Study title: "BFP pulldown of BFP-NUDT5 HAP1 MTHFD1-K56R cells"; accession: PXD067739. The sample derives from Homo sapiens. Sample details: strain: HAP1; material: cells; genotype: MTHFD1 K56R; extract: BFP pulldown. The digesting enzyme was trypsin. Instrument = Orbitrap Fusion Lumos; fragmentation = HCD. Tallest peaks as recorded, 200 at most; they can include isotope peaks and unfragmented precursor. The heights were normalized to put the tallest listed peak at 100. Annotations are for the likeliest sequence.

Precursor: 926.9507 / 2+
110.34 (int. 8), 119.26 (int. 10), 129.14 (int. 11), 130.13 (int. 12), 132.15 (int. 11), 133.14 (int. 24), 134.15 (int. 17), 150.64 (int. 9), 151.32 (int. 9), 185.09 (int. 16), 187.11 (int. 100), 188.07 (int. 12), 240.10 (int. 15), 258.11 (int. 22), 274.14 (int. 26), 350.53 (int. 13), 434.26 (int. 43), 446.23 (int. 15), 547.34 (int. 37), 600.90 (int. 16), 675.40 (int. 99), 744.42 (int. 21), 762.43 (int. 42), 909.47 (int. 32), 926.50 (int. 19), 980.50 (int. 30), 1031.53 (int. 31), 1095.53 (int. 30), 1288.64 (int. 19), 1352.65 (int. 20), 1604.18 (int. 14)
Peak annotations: 187.11 (y2), 274.14 (y3), 434.26 (b1), 547.34 (b2), 675.40 (b3), 762.43 (b4), 909.47 (b5), 980.50 (b6), 1095.53 (b7), 744.42 (b4-H2O), 1288.64 (b9-CH4SO), 185.09 (internal-SP), 240.10 (internal-QE-H2O), 258.11 (internal-QE), 129.14 (tag reporter), 130.13 (tag reporter), 132.15 (tag reporter), 133.14 (tag reporter), 134.15 (tag reporter)
First choice: [TMTpro]-ELQSM[Oxidation]ADQEQVSPA
Confidence: 99%
Modifications: a TMTpro tag on the N-terminus and oxidation on M5
Formula: C70[13C]7H126N18[15N]2O30S
Calculated monoisotopic mass: 1851.8845 Da
Cleavages seen: 9 of 13
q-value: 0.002
Protein: Pyrroline-5-carboxylate reductase 1, mitochondrial (PYCR1, P32322)
Location: 267-280
Protein's organism: Homo sapiens
Order taken from the database: Q8-V11, P13-A14